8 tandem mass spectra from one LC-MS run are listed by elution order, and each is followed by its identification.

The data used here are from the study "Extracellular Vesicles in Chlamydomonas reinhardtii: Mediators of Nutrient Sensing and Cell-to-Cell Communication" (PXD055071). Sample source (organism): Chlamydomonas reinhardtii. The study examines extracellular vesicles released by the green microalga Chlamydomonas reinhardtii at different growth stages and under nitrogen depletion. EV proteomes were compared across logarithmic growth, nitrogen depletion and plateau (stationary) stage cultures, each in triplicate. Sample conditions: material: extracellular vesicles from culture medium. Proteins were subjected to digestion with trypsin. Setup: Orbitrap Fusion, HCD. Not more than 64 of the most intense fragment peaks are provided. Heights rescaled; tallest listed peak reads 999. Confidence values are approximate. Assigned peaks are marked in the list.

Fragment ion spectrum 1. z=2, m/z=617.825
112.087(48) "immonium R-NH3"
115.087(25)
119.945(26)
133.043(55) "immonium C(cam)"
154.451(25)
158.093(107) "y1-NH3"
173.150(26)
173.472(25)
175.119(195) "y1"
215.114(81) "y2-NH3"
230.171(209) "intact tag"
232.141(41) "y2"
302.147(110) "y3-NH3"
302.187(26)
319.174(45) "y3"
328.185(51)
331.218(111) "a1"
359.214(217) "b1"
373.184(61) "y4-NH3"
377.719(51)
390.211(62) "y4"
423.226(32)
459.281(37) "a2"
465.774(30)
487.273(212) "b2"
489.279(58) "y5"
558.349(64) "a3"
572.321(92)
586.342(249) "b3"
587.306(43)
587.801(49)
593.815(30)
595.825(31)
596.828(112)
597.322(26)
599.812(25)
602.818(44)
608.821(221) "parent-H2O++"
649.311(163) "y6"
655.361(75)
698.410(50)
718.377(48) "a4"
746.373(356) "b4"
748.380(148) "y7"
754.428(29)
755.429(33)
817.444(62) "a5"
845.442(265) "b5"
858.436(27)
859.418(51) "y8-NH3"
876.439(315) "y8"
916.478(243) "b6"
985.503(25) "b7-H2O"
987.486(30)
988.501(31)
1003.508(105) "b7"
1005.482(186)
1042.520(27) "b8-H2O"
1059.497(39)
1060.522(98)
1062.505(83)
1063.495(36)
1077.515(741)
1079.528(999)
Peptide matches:
1) (tmt)-EQVC(cam)VASGR (confidence 0.99)
Molecular formula: C47[13C]4H88N15[15N]O17S | Taxon: Chlamydomonas reinhardtii | Observed mass: 1233.635 Da

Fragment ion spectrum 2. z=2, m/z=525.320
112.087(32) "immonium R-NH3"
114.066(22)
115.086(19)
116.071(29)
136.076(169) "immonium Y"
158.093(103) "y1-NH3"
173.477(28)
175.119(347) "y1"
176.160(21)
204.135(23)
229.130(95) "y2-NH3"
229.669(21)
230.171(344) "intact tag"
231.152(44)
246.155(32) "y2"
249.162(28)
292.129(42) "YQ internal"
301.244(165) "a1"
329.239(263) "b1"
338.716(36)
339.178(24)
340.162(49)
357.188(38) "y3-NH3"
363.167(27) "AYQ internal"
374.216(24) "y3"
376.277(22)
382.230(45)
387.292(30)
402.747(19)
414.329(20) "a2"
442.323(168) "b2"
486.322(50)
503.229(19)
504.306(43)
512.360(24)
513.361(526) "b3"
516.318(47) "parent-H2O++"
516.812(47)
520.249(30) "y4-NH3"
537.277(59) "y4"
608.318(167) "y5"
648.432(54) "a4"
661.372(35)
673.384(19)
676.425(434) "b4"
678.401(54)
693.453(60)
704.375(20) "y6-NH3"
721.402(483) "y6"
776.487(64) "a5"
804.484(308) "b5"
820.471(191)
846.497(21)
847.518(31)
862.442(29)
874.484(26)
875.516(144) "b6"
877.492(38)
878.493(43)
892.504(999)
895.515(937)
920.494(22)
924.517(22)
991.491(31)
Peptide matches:
1) (tmt)-VLAYQAR (confidence 0.99)
Molecular formula: C45[13C]4H81N12[15N]O12 | Taxon: Chlamydomonas reinhardtii | Observed mass: 1048.625 Da

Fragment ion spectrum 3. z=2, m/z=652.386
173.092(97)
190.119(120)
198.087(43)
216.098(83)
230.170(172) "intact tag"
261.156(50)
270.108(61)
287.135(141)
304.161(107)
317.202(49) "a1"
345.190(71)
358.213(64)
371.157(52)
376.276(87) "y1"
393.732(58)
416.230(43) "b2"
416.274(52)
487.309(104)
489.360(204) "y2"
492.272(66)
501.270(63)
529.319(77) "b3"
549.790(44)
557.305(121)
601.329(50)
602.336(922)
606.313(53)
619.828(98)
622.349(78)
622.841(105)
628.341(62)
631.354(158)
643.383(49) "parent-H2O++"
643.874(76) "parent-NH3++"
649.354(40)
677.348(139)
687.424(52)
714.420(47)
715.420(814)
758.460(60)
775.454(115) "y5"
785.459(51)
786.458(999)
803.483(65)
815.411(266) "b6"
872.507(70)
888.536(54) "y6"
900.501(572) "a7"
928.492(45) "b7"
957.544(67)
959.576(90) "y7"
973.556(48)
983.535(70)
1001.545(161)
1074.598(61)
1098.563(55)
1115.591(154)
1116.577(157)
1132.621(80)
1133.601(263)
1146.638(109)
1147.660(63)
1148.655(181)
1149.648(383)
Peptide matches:
1) (tmt)-DALGNDIK(tmt) (confidence 0.90)
Molecular formula: C51[13C]8H100N12[15N]2O18 | Taxon: Chlamydomonas reinhardtii | Observed mass: 1302.757 Da

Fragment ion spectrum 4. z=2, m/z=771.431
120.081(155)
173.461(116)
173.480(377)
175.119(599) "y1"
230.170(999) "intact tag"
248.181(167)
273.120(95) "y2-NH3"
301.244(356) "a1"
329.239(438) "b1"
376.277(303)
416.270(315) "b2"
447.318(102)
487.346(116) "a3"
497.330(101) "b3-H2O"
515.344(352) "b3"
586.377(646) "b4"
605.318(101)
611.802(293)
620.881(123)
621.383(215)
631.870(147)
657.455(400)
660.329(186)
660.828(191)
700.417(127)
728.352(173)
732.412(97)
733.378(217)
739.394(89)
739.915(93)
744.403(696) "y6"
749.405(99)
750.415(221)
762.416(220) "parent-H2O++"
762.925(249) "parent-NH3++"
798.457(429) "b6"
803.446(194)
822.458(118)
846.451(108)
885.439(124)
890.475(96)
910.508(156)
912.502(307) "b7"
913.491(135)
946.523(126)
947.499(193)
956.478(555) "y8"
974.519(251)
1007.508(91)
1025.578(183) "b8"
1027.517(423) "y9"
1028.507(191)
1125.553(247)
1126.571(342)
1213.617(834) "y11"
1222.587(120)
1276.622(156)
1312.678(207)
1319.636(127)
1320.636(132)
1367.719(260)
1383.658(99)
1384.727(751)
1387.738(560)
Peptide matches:
1) (tmt)-VSVAPDNIQVDR (confidence 0.99)
Molecular formula: C63[13C]4H113N18[15N]O22 | Taxon: Chlamydomonas reinhardtii | Observed mass: 1540.847 Da

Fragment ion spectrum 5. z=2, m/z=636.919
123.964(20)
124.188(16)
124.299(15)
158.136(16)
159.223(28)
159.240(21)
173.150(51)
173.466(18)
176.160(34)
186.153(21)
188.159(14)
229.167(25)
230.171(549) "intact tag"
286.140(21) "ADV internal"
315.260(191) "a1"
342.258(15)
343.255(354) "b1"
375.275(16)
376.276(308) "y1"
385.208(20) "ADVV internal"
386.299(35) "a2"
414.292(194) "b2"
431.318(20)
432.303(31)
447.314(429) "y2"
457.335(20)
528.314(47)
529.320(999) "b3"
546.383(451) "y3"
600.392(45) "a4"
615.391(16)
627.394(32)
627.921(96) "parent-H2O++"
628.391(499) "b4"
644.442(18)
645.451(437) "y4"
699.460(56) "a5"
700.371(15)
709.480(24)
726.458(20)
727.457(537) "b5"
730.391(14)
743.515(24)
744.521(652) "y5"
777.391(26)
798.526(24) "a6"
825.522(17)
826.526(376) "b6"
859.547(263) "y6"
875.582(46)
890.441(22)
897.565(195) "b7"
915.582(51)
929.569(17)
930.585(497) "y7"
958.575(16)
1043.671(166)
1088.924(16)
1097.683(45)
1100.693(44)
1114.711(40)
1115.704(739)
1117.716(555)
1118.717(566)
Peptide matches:
1) (tmt)-LADVVVAK(tmt) (confidence 0.99)
Molecular formula: C53[13C]8H107N11[15N]2O15 | Observed mass: 1271.823 Da

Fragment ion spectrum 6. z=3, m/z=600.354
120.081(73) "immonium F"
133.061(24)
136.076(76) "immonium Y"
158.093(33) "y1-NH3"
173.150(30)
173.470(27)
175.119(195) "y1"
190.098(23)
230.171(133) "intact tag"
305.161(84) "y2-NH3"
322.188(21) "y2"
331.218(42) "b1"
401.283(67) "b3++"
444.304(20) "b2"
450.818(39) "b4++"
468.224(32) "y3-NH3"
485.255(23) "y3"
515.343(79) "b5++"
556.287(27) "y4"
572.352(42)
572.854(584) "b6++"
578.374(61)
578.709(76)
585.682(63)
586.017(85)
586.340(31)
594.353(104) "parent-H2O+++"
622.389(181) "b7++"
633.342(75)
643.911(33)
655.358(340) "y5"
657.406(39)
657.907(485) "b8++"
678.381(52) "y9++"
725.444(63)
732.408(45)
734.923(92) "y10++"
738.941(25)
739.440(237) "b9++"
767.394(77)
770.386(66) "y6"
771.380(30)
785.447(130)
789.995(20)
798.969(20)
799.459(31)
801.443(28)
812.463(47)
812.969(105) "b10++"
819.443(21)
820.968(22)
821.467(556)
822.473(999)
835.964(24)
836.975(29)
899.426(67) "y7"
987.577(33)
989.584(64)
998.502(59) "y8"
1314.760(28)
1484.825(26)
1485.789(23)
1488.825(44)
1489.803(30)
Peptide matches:
1) (tmt)-TLK(tmt)VEDVAYFR (confidence 0.99)
Molecular formula: C78[13C]8H137N17[15N]2O22 | Taxon: Chlamydomonas reinhardtii | Observed mass: 1798.040 Da

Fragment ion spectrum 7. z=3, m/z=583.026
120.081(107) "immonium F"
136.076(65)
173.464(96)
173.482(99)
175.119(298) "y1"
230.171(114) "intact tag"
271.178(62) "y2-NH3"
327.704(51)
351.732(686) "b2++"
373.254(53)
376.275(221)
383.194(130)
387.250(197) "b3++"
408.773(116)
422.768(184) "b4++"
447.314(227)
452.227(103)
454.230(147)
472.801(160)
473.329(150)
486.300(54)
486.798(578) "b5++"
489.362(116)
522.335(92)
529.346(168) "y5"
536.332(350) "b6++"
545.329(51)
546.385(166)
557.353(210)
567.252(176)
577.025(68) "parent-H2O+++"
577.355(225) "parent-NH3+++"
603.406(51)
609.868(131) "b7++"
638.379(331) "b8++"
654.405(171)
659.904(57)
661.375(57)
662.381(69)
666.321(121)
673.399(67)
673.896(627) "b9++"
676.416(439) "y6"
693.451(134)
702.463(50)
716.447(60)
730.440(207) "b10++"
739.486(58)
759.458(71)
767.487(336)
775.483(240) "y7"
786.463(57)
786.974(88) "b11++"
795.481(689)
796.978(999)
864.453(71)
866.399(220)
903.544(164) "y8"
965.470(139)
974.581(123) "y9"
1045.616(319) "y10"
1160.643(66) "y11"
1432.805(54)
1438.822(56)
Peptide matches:
1) (tmt)-K(tmt)DAAQVFGAIIR (confidence 0.99)
Molecular formula: C74[13C]8H137N19[15N]2O20 | Taxon: Chlamydomonas reinhardtii | Observed mass: 1746.056 Da

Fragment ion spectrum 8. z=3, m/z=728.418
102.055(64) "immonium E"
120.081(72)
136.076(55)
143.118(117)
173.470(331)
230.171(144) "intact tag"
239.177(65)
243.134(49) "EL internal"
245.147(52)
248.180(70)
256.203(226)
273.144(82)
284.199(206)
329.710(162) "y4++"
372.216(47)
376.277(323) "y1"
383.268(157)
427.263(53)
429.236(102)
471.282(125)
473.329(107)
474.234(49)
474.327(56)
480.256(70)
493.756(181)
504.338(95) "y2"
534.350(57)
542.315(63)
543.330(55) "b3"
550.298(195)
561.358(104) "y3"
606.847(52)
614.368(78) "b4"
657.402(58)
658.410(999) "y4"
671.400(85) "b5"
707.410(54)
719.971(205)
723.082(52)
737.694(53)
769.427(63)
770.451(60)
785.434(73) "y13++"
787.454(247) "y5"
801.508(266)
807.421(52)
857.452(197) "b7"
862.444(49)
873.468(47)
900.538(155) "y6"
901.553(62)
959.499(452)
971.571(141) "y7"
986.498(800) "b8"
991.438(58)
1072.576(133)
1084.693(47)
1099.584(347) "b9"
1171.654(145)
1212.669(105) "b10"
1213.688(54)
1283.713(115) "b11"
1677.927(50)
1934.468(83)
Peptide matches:
1) (tmt)-VVDAGGEELLAIEPGQK(tmt) (confidence 0.99)
Molecular formula: C91[13C]8H165N21[15N]2O31 | Taxon: Chlamydomonas reinhardtii | Observed mass: 2182.232 Da